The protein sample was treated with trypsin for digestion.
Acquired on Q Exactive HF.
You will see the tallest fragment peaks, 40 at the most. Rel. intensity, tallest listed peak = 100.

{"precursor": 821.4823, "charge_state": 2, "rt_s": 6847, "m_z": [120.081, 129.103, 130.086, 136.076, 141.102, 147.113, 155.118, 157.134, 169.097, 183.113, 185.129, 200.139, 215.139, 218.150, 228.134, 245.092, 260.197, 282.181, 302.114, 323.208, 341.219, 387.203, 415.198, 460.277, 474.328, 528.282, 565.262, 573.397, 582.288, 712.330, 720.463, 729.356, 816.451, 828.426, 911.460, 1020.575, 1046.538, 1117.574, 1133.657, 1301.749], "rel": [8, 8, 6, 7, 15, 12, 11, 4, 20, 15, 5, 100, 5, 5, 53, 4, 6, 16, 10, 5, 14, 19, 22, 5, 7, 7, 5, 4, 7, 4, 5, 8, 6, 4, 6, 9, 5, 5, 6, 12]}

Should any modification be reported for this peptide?
No modification to report.

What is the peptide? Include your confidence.
NILPALGNEFVTLIK
Conf.: 99%
Lower-ranked matches: n/a

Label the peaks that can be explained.
200.14	a2
228.13	b2
169.10	internal PA
282.18	internal LPA
141.10	internal PA-CO
341.22	b3
1301.75	y12
147.11	y1
1020.58	y9
120.08	imm. F
129.10	y1-H2O
474.33	y4
582.29	internal PALGNE
1133.66	y10
130.09	y1-NH3
260.20	y2
323.21	b3-H2O
185.13	internal AL
215.14	internal TL
720.46	y6
157.13	internal AL-CO
573.40	y5

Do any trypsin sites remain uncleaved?
There are none.

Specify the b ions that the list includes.
b2 and b3.

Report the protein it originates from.
Extracellular glutamine-binding protein (artQ, A0AAX2K353), residues 411 to 425 (not unique: other genes encoding it, 10).